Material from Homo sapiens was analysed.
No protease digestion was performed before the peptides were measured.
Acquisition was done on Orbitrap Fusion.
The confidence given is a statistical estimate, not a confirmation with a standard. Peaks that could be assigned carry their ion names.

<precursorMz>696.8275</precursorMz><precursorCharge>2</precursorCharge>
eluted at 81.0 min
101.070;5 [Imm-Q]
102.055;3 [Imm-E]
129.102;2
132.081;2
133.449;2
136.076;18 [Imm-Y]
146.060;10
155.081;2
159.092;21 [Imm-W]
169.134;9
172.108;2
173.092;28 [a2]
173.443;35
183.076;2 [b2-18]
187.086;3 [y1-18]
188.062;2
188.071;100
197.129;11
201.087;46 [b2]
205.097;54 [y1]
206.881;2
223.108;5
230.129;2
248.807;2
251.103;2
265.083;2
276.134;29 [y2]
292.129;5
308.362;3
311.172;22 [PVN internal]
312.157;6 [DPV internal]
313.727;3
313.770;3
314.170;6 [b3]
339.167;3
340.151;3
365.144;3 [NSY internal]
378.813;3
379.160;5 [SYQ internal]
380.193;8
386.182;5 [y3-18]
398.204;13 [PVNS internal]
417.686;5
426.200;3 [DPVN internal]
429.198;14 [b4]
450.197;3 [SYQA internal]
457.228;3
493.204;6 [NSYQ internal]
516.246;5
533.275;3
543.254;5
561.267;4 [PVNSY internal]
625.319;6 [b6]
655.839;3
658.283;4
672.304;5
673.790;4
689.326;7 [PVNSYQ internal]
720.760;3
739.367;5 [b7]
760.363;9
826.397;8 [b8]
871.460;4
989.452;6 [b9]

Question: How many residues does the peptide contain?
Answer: Length: 12 residues.

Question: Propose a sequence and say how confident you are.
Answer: AELDPVNSYQAW
How sure: 0.99

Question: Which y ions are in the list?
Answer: y1 and y2.